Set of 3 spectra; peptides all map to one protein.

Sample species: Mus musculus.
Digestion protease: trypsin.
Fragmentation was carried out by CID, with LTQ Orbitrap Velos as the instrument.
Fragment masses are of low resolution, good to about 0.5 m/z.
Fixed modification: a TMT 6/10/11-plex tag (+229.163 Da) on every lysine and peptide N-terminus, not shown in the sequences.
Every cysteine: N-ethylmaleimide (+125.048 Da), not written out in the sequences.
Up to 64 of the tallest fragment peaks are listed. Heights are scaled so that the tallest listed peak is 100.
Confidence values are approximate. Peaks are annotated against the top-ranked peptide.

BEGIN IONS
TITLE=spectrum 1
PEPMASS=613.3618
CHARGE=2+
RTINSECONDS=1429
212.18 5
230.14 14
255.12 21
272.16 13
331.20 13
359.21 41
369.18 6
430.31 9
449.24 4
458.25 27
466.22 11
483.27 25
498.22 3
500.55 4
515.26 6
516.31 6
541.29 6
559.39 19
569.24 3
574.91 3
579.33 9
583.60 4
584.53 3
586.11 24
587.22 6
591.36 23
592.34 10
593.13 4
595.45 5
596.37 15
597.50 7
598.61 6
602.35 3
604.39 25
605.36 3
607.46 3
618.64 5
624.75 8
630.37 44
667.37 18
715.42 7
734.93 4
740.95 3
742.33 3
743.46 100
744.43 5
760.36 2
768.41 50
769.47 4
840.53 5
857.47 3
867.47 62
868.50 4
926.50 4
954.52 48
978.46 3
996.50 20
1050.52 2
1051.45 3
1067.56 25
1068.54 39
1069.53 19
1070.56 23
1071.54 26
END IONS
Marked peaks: y2 +PR at 272.16, y4 +PN at 483.27, y5 +L at 596.37, y6 +A at 667.37, y7 +T at 768.41, y8 +V at 867.47, b1 +E at 359.21, b2 +V at 458.25, b3 +T at 559.39, b4 +A at 630.37, b5 +L at 743.46, b6 +P at 840.53, b7 +N at 954.52, b8 +P at 1051.45, y2-NH3 at 255.12, y3-NH3 at 369.18, y4-NH3 at 466.22, y5-NH3 at 579.33, b3-H2O at 541.29, a1 at 331.20, a2 at 430.31, a4 at 602.35, a5 at 715.42, a7 at 926.50, p-H2O^2 at 604.39, y5+i at 597.50, b5+i at 744.43, y7+i at 769.47, y8+i at 868.50
Peptide matches: {"EVTALPNPR": "99%"}

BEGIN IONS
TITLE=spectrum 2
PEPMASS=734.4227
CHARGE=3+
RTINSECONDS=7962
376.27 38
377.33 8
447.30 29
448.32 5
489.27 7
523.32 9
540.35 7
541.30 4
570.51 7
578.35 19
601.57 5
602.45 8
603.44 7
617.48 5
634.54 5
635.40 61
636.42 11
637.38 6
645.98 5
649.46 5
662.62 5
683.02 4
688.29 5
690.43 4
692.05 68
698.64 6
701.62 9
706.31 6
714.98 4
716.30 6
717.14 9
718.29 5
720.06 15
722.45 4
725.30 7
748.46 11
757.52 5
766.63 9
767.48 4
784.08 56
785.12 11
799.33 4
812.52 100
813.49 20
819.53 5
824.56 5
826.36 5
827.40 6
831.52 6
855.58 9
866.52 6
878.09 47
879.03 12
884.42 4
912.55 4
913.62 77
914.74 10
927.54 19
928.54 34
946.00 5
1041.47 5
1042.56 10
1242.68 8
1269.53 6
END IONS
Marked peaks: y1 +K at 376.27, y2 +A at 447.30, y3 +M at 578.35, y4 +G at 635.40, y5 +L at 748.46, y6 +A at 819.53, b4 at 570.51, b7 +TLA at 855.58, b8 +G at 912.55, b11^2 +CEL at 692.05, b13^2 +AL at 784.08, b14^2 +G at 812.52, b15^2 +M at 878.09, b16^2 +A at 913.62, y1+i at 377.33, y2+i at 448.32, y4+i at 636.42
Peptide matches: {"VLGATLAGCELALGMAK": "99%"}

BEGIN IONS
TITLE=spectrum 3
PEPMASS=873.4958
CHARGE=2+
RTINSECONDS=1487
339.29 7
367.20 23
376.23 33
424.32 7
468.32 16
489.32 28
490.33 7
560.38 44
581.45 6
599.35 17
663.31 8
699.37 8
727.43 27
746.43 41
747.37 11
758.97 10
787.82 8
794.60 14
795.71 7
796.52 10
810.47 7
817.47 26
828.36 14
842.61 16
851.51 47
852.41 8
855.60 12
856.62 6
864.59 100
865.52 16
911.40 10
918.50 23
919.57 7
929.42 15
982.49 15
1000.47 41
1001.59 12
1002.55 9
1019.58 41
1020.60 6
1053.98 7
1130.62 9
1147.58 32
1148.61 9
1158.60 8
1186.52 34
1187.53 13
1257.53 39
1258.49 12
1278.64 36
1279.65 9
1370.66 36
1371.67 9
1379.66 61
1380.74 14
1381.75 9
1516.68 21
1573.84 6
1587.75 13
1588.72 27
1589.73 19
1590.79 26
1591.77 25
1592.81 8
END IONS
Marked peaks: y1 +K at 376.23, y2 +L at 489.32, y3 +A at 560.38, y4 +W at 746.43, y5 +A at 817.47, y6 +T at 918.50, y7 +T at 1019.58, y8 +Q at 1147.58, y9 +M at 1278.64, y10 +T at 1379.66, b1 +H at 367.20, b2 +T at 468.32, b3 +M at 599.35, b4 +Q at 727.43, b5 +T at 828.36, b6 +T at 929.42, b7 +A at 1000.47, b8 +W at 1186.52, b9 +A at 1257.53, b10 +L at 1370.66, y8-NH3 at 1130.62, b3-H2O at 581.45, b5-H2O at 810.47, b6-H2O at 911.40, b7-H2O at 982.49, a1 at 339.29, a4 at 699.37, p-H2O^2 at 864.59, y2+i at 490.33, y4+i at 747.37, y6+i at 919.57, y7+i at 1020.60, y8+i at 1148.61, b8+i at 1187.53, b9+i at 1258.49, y9+i at 1279.65, b10+i at 1371.67, y10+i at 1380.74
Peptide matches: {"HTMQTTAWALK": "99%"}

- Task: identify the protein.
  Perilipin-1 (Plin1, Q8CGN5).

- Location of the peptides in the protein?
  VLGATLAGCELALGMAK (142-158), HTMQTTAWALK (231-241), EVTALPNPR (323-331).

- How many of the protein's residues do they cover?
  Coverage 7% (37/517 residues).